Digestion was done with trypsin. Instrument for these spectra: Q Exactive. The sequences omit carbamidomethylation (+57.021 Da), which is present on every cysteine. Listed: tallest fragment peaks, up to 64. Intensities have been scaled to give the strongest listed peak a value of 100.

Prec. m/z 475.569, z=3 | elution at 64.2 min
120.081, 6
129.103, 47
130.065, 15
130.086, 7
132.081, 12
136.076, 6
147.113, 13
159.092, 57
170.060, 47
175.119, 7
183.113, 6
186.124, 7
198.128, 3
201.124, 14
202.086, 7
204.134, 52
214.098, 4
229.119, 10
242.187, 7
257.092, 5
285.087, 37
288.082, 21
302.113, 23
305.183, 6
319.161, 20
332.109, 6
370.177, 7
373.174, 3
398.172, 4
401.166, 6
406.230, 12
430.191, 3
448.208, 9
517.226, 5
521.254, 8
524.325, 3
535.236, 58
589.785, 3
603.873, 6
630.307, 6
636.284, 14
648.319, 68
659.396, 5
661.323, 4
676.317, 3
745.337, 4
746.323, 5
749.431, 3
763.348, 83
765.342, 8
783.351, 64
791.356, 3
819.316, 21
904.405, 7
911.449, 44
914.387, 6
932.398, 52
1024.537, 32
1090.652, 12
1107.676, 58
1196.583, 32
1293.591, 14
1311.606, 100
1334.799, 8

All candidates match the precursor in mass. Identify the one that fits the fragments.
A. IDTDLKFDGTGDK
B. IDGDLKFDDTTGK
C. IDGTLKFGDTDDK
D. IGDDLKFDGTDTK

B fits best. Matched ions (b and y): 5 for A, 13 for B, 4 for C and 8 for D.

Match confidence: 0.99
Assigned peaks:
147.113 y1
204.134 y2
305.183 y3
406.230 y4
521.254 y5
636.284 y6
783.351 y7
911.449 y8
1024.537 y9
1196.583 y11
1311.606 y12
229.119 b2
401.166 b4
129.103 y1-H2O
130.086 y1-NH3
186.124 y2-H2O
765.342 y7-H2O
589.785 y11-H2O^2
1293.591 y12-H2O
201.124 a2
373.174 a4
288.082 int. DGD
332.109 int. DDT
120.081 Imm-F
Likely co-fragmented peptide: WDISEDGK/2 at m/z 475.22, with b2 302.113, y3 319.161, y5 535.236, y6 648.319, y7 763.348